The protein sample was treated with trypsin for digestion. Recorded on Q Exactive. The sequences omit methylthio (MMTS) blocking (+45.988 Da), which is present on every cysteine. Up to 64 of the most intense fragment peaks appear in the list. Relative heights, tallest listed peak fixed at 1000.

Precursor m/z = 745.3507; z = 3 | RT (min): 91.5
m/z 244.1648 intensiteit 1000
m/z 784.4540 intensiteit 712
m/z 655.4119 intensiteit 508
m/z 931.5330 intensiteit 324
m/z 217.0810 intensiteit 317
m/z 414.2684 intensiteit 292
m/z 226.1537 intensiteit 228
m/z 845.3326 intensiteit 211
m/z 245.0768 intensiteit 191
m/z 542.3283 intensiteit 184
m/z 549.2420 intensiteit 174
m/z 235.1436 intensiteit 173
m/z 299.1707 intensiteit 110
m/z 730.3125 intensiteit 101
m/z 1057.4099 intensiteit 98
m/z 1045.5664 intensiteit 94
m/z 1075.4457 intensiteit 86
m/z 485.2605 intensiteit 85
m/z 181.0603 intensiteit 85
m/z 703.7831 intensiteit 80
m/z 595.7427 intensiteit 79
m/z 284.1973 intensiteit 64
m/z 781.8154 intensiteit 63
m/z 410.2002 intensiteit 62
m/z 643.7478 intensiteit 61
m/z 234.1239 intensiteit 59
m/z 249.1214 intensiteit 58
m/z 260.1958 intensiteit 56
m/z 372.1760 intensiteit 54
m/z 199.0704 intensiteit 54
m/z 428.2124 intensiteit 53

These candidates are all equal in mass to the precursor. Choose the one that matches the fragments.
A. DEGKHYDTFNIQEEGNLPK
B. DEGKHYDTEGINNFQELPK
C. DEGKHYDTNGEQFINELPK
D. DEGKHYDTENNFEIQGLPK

Option D: DEGKHYDTENNFEIQGLPK. In terms of matched b and y ions, the counts are 4 for A, 5 for B, 4 for C and 9 for D.

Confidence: 99%
Peak assignments:
| m/z | ion |
|---|---|
| 244.1648 | y(2) |
| 784.4540 | y(7) |
| 655.4119 | y(6) |
| 217.0810 | a(2) |
| 414.2684 | y(4) |
| 226.1537 | y(2)-H2O |
| 845.3326 | b(7) |
| 245.0768 | b(2) |
| 542.3283 | y(5) |
| 549.2420 | b(5)-H2O |
| 299.1707 | int. IQG |
| 730.3125 | b(6) |
| 1057.4099 | b(9)-H2O |
| 1045.5664 | y(9) |
| 643.7478 | b(11)-NH3 2+ |
| 428.2124 | int. EIQG |